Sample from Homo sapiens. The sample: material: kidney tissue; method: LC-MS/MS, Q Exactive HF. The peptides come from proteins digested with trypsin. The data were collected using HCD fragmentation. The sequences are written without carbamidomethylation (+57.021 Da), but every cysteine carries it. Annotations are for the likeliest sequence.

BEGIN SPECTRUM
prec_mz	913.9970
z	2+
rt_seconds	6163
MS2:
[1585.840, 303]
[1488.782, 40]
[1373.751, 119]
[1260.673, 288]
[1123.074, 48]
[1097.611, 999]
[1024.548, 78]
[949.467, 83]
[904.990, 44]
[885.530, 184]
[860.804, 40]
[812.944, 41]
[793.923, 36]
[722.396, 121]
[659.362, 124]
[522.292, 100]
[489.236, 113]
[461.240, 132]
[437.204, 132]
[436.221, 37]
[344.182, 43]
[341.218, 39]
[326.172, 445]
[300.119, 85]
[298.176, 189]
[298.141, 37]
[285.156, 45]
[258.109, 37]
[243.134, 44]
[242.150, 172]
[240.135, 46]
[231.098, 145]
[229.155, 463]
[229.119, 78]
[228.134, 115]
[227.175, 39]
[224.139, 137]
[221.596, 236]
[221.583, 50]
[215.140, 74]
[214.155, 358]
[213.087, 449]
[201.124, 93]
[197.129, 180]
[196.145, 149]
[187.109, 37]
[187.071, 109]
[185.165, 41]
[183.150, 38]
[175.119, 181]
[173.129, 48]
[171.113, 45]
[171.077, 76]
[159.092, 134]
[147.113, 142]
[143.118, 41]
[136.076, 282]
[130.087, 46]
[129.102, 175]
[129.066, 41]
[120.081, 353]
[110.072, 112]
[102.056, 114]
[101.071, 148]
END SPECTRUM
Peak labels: y1 at 175.119; y5 at 659.362; y7 at 885.530; y9 at 1097.611; y10 at 1260.673; y11 at 1373.751; y12 at 1488.782; y13 at 1585.840; b2 at 242.150; b2-H2O at 224.139; b4-H2O at 436.221; b4-NH3 at 437.204; a1 at 101.071; a2 at 214.155; precursor-H2O^2+ at 904.990; int. LG-CO at 143.118; int. LG at 171.113; int. DI-CO at 201.124; int. PD at 213.087; int. LL at 227.175; int. DI at 229.119; int. LPD at 326.172; int. PDIY at 489.236; imm(Y) at 136.076; imm(W) at 159.092
Proposed peptides:
1. QLPDIYPDLLGLQWR	firm, 99%
Modified residues: none
Molecular formula: C86H131N21O23
Monoisotopic mass: 1825.9727 Da
Matched intensity: 56%
Backbone bonds with an ion: 8 of 14
Taxon: Homo sapiens
Observed mass: 1825.979 Da